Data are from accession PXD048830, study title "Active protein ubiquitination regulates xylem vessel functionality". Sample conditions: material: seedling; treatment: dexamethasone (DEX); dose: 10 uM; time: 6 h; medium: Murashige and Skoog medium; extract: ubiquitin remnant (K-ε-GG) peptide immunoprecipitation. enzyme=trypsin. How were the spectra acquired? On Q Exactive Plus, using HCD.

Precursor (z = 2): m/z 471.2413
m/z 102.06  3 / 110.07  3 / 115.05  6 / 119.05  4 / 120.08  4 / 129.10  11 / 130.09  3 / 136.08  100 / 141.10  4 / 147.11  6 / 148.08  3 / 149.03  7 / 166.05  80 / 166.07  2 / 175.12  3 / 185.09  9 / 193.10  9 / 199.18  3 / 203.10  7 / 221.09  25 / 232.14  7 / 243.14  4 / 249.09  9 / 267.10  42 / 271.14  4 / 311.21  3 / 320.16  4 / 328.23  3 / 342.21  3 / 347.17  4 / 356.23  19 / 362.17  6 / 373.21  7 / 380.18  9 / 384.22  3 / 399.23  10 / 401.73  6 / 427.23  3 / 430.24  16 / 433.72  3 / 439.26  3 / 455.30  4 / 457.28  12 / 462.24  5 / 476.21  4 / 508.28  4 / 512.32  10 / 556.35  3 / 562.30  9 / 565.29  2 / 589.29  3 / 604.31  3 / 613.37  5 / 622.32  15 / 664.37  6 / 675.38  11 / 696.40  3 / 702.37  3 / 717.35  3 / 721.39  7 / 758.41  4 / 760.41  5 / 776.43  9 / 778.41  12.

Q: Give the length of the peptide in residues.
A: It contains 7 residues.

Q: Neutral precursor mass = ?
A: 940.468 Da, the result of (m/z minus 1.00728) times 2.

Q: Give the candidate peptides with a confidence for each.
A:
1. YGVK[GG]LTM[Oxidation]	secure, 99%

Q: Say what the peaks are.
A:
mz,ion
136.08,immonium Y
166.05,y1
267.10,y2
221.09,b2
356.23,int(K[GG]L)
622.32,y4
778.41,y6
457.28,int(K[GG]LT)
675.38,b5
399.23,int(GVK[GG])
512.32,int(GVK[GG]L)
249.09,y2-H2O
193.10,a2
776.43,b6
562.30,b4
380.18,y3
721.39,y5
203.10,y2-CH4SO
362.17,y3-H2O
462.24,precursor-H2O²⁺
758.41,b6-H2O
455.30,int(VK[GG]L)
320.16,b3
439.26,int(K[GG]LT-H2O)
342.21,int(VK[GG])
604.31,y4-H2O
328.23,int(K[GG]L-CO)
556.35,int(VK[GG]LT)
102.06,y1-CH4SO

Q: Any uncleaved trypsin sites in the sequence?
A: No, none.

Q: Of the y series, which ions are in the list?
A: y1, y2, y3, y4, y5 and y6.

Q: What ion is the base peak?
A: The ion at m/z 136.08 is immonium Y, corresponding to the immonium ion of tyrosine.